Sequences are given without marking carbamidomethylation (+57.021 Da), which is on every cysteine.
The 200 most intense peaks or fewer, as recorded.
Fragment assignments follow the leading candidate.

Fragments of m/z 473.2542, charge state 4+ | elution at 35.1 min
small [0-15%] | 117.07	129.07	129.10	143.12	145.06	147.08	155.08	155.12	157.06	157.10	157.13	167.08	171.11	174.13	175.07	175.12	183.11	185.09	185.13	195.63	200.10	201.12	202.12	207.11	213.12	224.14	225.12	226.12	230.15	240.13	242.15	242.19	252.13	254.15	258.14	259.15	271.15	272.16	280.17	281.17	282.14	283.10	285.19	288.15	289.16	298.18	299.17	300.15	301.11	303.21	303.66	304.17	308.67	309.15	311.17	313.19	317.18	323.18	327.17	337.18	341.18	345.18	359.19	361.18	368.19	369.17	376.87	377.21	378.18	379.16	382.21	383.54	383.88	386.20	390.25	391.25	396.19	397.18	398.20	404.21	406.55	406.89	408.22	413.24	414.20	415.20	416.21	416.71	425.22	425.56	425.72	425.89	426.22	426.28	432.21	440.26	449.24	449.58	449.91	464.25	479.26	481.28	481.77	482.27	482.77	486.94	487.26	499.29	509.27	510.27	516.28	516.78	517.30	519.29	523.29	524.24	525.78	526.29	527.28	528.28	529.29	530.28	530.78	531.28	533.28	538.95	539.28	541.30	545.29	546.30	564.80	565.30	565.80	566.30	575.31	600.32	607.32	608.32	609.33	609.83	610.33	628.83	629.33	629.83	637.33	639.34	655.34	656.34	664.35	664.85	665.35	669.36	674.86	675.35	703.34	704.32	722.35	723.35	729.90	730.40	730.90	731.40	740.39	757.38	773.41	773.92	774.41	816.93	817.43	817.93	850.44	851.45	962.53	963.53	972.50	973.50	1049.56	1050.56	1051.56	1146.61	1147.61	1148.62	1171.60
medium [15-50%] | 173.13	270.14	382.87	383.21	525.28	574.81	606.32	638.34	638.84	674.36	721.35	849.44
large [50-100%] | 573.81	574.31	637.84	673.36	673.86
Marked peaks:
| m/z | ion |
|---|---|
| 175.12 | y1+ |
| 303.21 | y2+ |
| 390.25 | y3+ |
| 195.63 | y3++ |
| 519.29 | y4+ |
| 606.32 | y5+ |
| 303.66 | y5++ |
| 721.35 | y6+ |
| 361.18 | y6++ |
| 849.44 | y7+ |
| 425.22 | y7++ |
| 962.53 | y8+ |
| 481.77 | y8++ |
| 1049.56 | y9+ |
| 525.28 | y9++ |
| 1146.61 | y10+ |
| 573.81 | y10++ |
| 382.87 | y10+++ |
| 609.33 | y11++ |
| 406.55 | y11+++ |
| 637.84 | y12++ |
| 449.24 | y13+++ |
| 729.90 | y14++ |
| 486.94 | y14+++ |
| 773.41 | y15++ |
| 816.93 | y16++ |
| 145.06 | b2+ |
| 258.14 | b3+ |
| 345.18 | b4+ |
| 432.21 | b5+ |
| 545.29 | b6+ |
| 673.36 | b8+ |
| 703.34 | y6-H2O+ |
| 704.32 | y6-NH3+ |
| 416.21 | y7-H2O++ |
| 416.71 | y7-NH3++ |
| 516.28 | y9-H2O++ |
| 564.80 | y10-H2O++ |
| 600.32 | y11-H2O++ |
| 628.83 | y12-H2O++ |
| 664.35 | y13-H2O++ |
| 664.85 | y13-NH3++ |
| 240.13 | b3-H2O+ |
| 327.17 | b4-H2O+ |
| 414.20 | b5-H2O+ |
| 527.28 | b6-H2O+ |
| 655.34 | b8-H2O+ |
| 117.07 | a2+ |
| 230.15 | a3+ |
| 317.18 | a4+ |
| 404.21 | a5+ |
| 517.30 | a6+ |
| 129.07 | int AG |
| 143.12 | int GL-CO |
| 147.08 | int SS-CO |
| 157.06 | int SS-H2O |
| 157.10 | int PS-CO |
| 157.13 | int LA-CO |
| 167.08 | int PS-H2O |
| 171.11 | int GL |
| 173.13 | int LS-CO |
| 175.07 | int SS |
| 183.11 | int LS-H2O |
| 185.09 | int PS |
| 185.13 | int LA |
| 200.10 | int AGA |
| 201.12 | int LS |
| 226.12 | int GAP |
| 242.15 | int LAG |
| 242.19 | int LK |
| 254.15 | int SLA-H2O |
| 270.14 | int LSS-H2O |
| 272.16 | int SLA |
| 280.17 | int PSL-H2O |
| 288.15 | int LSS |
| 298.18 | int PSL |
| 313.19 | int LAGA |
| 359.19 | int SSLA |
| 541.30 | int PSLKD |
| 174.13 | int LS-CO M+1 |
| 202.12 | int LS M+1 |
| 259.15 | b3+ M+1 |
| 271.15 | int LSS-H2O M+1 |
| 281.17 | int PSL-H2O M+1 |
| 289.16 | int LSS M+1 |
| 304.17 | y5++ M+1 |
| 383.21 | y10+++ M+1 |
| 383.54 | y10+++ M+2 |
| 383.88 | y10+++ M+3 |
| 391.25 | y3+ M+1 |
| 406.89 | y11+++ M+1 |
| 415.20 | b5-H2O+ M+1 |
| 425.72 | y7++ M+1 |
| 449.58 | y13+++ M+1 |
| 449.91 | y13+++ M+2 |
| 482.27 | y8++ M+1 |
| 482.77 | y8++ M+2 |
| 516.78 | y9-H2O++ M+1 |
| 525.78 | y9++ M+1 |
| 526.29 | y9++ M+2 |
| 528.28 | b6-H2O+ M+1 |
| 546.30 | b6+ M+1 |
| 565.30 | y10-H2O++ M+1 |
| 565.80 | y10-H2O++ M+2 |
| 566.30 | y10-H2O++ M+3 |
| 574.31 | y10++ M+1 |
| 574.81 | y10++ M+2 |
| 575.31 | y10++ M+3 |
| 607.32 | y5+ M+1 |
| 608.32 | y5+ M+2 |
| 609.83 | y11++ M+1 |
| 610.33 | y11++ M+2 |
| 629.33 | y12-H2O++ M+1 |
| 629.83 | y12-H2O++ M+2 |
| 638.34 | y12++ M+1 |
| 638.84 | y12++ M+2 |
| 639.34 | y12++ M+3 |
| 656.34 | b8-H2O+ M+1 |
| 665.35 | y13-NH3++ M+1 |
| 674.36 | b8+ M+1 |
| 722.35 | y6+ M+1 |
| 723.35 | y6+ M+2 |
| 730.40 | y14++ M+1 |
| 730.90 | y14++ M+2 |
| 731.40 | y14++ M+3 |
| 773.92 | y15++ M+1 |
| 774.41 | y15++ M+2 |
| 817.43 | y16++ M+1 |
| 817.93 | y16++ M+2 |
| 850.44 | y7+ M+1 |
| 851.45 | y7+ M+2 |
| 963.53 | y8+ M+1 |
| 1050.56 | y9+ M+1 |
| 1051.56 | y9+ M+2 |
| 1147.61 | y10+ M+1 |
| 1148.62 | y10+ M+2 |
Potential peptides:
* SGLSSLAGAPSLKDSESKR (0.99)
Mods: none
Theoretical neutral mass: 1888.9854 Da
Precursor error: +1.2 ppm
Share of listed intensity explained: 85%
Residues whose order the peaks leave open: S1-G2

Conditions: Sample organism: Homo sapiens. The proteins were cleaved with trypsin. The experiment used HCD for fragmentation.